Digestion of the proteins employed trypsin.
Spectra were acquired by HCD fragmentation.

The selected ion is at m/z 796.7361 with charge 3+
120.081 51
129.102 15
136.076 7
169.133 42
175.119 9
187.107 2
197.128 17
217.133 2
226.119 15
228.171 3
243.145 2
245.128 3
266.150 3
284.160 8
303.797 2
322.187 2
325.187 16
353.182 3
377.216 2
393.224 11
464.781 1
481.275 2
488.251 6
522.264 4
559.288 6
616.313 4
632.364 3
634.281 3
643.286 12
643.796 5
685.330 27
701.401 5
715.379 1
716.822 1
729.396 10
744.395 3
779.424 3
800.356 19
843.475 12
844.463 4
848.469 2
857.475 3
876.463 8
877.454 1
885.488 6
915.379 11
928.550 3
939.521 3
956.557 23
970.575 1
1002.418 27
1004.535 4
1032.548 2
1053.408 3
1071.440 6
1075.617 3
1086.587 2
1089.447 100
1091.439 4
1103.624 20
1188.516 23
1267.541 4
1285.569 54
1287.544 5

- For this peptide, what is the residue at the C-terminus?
  R, that is, arginine.

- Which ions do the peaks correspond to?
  [(175.119, "y1"), (322.187, "y2"), (393.224, "y3"), (522.264, "y4"), (685.330, "y5"), (800.356, "y6"), (915.379, "y7"), (1002.418, "y8"), (1089.447, "y9"), (1188.516, "y10"), (1285.569, "y11"), (643.286, "y11++"), (716.822, "y12++"), (228.171, "b2"), (843.475, "b8"), (956.557, "b9"), (1103.624, "b10"), (1071.440, "y9-H2O"), (634.281, "y11-H2O++"), (939.521, "b9-NH3"), (169.133, "PV-CO internal"), (187.107, "VS internal"), (197.128, "PV internal"), (217.133, "FP-CO internal"), (226.119, "PQ internal"), (245.128, "FP internal"), (266.150, "PVS-H2O internal"), (284.160, "PVS internal"), (325.187, "PQV internal"), (488.251, "PQVY internal"), (559.288, "PQVYA internal"), (616.313, "PQVYAG internal"), (120.081, "imm(F)"), (136.076, "imm(Y)")]

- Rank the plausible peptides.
  VKPQVYAGLFPVSSDDYEAFR - 0.99

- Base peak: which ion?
  m/z 1089.447: y9, the last 9 residues (SSDDYEAFR), charge 1+.

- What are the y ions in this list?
  y1, y2, y3, y4, y5, y6, y7, y8, y9, y10, y11 and y12.